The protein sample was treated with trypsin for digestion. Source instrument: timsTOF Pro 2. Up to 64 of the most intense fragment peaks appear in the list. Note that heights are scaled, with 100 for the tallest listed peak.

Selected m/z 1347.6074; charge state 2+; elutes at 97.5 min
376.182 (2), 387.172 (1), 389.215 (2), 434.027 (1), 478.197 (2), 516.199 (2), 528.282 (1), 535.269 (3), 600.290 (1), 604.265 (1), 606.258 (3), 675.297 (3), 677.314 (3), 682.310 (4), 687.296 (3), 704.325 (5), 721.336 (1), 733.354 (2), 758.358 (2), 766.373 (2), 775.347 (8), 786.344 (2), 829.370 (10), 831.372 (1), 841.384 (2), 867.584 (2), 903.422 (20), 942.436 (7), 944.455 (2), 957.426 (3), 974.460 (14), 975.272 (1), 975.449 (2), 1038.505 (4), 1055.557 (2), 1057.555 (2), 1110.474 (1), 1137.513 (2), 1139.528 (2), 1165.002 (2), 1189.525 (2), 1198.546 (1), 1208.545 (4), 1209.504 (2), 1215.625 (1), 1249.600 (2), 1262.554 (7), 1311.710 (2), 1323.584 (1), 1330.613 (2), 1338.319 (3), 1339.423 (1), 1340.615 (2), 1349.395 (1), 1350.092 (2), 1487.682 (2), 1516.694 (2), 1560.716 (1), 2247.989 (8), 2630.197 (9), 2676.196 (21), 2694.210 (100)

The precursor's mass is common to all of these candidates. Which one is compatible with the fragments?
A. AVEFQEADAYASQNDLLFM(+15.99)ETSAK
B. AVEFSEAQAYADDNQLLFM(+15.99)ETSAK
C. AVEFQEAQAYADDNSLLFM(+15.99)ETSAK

Select C (AVEFQEAQAYADDNSLLFM(+15.99)ETSAK). b and y ions that find a matching peak: 8 for A, 6 for B and 13 for C.

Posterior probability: 99%
Assignments: 535.269 y_5, 682.310 y_6, 829.370 y_7, 942.436 y_8, 1055.557 y_9, 2247.989 y_20, 1262.554 y_22^2, 704.325 b_6, 775.347 b_7, 903.422 b_8, 974.460 b_9, 1137.513 b_10, 1208.545 b_11, 1323.584 b_12, 1038.505 y_9-17, 677.314 y_12-18^2, 1189.525 y_21-17^2, 687.296 b_6-17, 957.426 b_9-17, 2694.210 prec, 376.182 internal VEF